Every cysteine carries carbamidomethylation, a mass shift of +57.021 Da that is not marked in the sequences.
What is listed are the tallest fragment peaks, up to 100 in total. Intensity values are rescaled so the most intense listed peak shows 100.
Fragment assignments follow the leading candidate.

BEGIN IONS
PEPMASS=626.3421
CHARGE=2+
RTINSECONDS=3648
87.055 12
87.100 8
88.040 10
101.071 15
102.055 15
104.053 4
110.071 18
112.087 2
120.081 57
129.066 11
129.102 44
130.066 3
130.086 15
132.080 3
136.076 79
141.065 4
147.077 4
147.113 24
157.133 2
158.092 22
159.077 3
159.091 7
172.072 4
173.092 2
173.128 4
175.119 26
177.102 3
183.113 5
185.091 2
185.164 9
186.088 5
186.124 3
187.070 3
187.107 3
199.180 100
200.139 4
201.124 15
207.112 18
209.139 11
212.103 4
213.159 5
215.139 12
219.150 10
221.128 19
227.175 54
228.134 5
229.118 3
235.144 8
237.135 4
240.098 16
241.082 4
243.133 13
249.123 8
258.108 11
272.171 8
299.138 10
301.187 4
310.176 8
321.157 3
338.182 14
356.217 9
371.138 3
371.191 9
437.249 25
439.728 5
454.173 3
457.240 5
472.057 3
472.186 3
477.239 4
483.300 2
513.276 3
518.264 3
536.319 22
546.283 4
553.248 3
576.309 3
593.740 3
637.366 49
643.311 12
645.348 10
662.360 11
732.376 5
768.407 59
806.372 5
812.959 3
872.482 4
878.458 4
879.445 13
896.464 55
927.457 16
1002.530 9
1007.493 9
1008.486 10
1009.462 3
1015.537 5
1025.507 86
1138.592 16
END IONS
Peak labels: 101.071 = imm. Q | 102.055 = imm. E | 104.053 = imm. M | 112.087 = imm. R-17 | 136.076 = imm. Y | 158.092 = y1-17 | 173.128 = internal TV-28 | 175.119 = y1 | 183.113 = internal TV-18 | 199.180 = a2 | 201.124 = internal TV | 215.139 = internal LE-28 | 227.175 = b2 | 240.098 = internal EQ-18 | 243.133 = internal LE | 258.108 = internal EQ | 321.157 = y2-17 | 338.182 = y2 | 356.217 = b3 | 371.191 = internal LEQ | 437.249 = y3 | 439.728 = y7-18^2 | 536.319 = y4 | 637.366 = y5 | 768.407 = y6 | 878.458 = y7-18 | 879.445 = y7-17 | 896.464 = y7 | 1007.493 = y8-18 | 1008.486 = y8-17 | 1025.507 = y8 | 1138.592 = y9
Candidate peptides: {"ILEQMTVVYR": "confident"}
Elemental formula: C56H94N14O16S
Bond coverage: 9 of 9
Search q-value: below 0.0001
From protein: Bleomycin hydrolase (100117484, A0A7M7H9Q7)
Residues: 212-221
Taxon: Nasonia vitripennis
Observed mass: 1250.670 Da

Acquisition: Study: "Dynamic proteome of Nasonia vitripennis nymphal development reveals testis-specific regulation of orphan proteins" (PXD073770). Sample source (organism): Nasonia vitripennis. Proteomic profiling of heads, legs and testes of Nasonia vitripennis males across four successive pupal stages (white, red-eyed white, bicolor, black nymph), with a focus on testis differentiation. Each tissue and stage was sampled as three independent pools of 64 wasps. Proteins were digested with trypsin. The peptides were measured on Q Exactive HF.